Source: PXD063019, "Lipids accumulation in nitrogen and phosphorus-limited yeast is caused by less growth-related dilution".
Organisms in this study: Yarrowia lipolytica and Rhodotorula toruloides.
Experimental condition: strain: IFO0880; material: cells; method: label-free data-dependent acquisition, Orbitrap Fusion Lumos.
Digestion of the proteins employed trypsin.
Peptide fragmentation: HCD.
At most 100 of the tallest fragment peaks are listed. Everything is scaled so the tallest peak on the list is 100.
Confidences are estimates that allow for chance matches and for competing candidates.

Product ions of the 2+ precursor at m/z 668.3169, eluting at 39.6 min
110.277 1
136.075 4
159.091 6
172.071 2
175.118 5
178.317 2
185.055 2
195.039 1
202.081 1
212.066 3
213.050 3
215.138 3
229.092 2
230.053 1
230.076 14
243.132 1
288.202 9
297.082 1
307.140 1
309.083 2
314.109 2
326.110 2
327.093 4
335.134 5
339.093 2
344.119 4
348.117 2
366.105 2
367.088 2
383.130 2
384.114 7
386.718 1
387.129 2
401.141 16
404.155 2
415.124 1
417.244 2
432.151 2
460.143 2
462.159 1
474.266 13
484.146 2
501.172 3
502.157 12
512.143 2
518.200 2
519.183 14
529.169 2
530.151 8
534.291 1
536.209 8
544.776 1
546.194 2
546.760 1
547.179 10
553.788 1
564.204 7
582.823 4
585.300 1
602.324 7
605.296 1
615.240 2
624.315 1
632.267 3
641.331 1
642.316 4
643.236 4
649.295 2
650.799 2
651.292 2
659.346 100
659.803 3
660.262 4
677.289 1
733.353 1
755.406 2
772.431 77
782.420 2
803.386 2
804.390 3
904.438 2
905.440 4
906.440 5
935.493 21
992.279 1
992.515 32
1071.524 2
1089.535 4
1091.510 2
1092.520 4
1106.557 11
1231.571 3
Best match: DNNGYIGQGELR (high)
Formula: C55H86N18O21
Error: -1.7 ppm
Measured neutral mass: 1334.619 Da
Order taken from the database: D1-N2
Identified fragments: y1 at 175.118 | y2 at 288.202 | y3 at 417.244 | y4 at 474.266 | y5 at 602.324 | y6 at 659.346 | y7 at 772.431 | y7²⁺ at 386.718 | y8 at 935.493 | y9 at 992.515 | y10 at 1106.557 | b2 at 230.076 | b3 at 344.119 | b4 at 401.141 | b5 at 564.204 | b6 at 677.289 | y5-NH3 at 585.300 | y6-H2O at 641.331 | y6-NH3 at 642.316 | y7-NH3 at 755.406 | y10-NH3 at 1089.535 | y10-H2O²⁺ at 544.776 | b2-H2O at 212.066 | b2-NH3 at 213.050 | b3-H2O at 326.110 | b3-NH3 at 327.093 | b4-H2O at 383.130 | b4-NH3 at 384.114 | b5-H2O at 546.194 | b5-NH3 at 547.179 | b6-NH3 at 660.262 | a2 at 202.081 | a5 at 536.209 | a6 at 649.295 | p-NH3²⁺ at 659.803 | internal NG at 172.071 | internal EL-CO at 215.138 | internal NN at 229.092 | internal EL at 243.132 | internal NGY at 335.134 | Y immonium at 136.075